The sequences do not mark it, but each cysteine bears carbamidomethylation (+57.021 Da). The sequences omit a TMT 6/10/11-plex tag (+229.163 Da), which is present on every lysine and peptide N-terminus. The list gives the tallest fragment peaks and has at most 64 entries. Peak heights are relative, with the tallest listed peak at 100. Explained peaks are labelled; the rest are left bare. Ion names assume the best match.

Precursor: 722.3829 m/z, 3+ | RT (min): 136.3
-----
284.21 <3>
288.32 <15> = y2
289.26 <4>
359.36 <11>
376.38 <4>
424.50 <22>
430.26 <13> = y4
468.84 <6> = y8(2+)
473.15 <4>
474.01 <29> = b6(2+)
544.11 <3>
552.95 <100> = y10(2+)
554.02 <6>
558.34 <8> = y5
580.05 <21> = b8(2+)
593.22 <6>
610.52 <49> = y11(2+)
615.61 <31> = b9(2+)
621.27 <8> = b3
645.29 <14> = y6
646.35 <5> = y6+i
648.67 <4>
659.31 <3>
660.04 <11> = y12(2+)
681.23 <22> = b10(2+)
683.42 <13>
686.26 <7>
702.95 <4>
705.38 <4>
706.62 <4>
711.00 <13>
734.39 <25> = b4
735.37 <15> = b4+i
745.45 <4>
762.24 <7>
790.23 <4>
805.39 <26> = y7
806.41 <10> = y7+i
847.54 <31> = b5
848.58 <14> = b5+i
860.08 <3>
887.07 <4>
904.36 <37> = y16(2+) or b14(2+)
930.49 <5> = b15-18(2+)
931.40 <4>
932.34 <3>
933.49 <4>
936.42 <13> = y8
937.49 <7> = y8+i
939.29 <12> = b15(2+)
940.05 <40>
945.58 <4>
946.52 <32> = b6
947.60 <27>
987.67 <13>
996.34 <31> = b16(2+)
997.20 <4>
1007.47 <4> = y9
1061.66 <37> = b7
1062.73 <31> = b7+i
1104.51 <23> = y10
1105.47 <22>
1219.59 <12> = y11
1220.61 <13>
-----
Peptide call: EVYLLVDPAMCSQAALR
Confidence in the match: very strong
Calculated monoisotopic mass: 2164.1223 Da
Explained intensity: 72%
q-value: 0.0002
Protein match: Aminopeptidase M1-D (PAPYR_6207, A0ABQ8UFP6)
Location: 339-355
Order not fixed by the main ion series: E1-Y3

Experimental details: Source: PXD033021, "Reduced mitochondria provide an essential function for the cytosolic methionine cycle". The material is from Paratrimastix pyriformis. Conditions of this sample: material: cells; tmt channels: differential centrifugation subcellular fractions (LOPIT). The digest was prepared with trypsin. Precursors were fragmented using CID; instrument: Orbitrap Fusion. Fragment tolerance: 0.5 m/z.